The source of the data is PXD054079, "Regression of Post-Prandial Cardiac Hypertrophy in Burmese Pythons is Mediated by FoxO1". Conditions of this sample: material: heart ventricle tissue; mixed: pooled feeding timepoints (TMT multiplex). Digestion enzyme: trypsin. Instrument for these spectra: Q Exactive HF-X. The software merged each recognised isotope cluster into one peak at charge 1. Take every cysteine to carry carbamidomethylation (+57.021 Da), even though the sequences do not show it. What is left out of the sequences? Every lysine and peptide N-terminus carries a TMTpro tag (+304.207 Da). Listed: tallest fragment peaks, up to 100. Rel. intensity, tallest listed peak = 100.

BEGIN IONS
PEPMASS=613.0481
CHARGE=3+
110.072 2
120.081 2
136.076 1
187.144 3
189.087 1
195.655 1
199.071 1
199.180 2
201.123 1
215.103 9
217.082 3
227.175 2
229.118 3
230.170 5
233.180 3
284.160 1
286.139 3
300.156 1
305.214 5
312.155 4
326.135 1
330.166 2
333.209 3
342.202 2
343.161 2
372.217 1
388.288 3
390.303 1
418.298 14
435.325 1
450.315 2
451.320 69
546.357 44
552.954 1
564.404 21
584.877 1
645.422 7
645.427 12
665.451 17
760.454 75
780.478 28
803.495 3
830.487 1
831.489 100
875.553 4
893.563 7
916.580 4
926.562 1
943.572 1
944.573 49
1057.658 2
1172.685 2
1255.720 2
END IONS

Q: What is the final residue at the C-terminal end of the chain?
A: K, lysine.

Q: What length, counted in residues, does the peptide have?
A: 11 residues long.

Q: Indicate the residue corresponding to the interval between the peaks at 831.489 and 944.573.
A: Taking the difference yields 113.084, in agreement with leucine or isoleucine (L/I), residue mass 113.084.

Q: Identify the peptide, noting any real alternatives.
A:
- LQVDALIDTLK (confident)

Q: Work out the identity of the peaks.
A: 189.09 int DT-CO, 199.07 int DT-H2O, 199.18 int LI-CO, 201.12 int ID-CO, 215.10 int VD, 217.08 int DT, 227.18 int LI, 229.12 int ID, 286.14 int VDA, 300.16 int DAL, 305.21 whole tag, 312.16 int IDT-H2O, 330.17 int IDT, 342.20 int LID, 343.16 int QVD, 390.30 a_1, 418.30 b_1, 451.32 y_1, 546.36 b_2, 564.40 y_2, 645.43 b_3, 665.45 y_3, 760.45 b_4, 780.48 y_4, 803.50 a_5, 831.49 b_5, 875.55 y_5-H2O, 893.56 y_5, 916.58 a_6, 926.56 b_6-H2O, 944.57 b_6, 1057.66 b_7, 1172.69 b_8, 1255.72 b_9-H2O

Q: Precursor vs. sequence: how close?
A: Computed m/z 613.0479, giving +0.4 ppm error.

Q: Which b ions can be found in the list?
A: b1, b2, b3, b4, b5, b6, b7 and b8.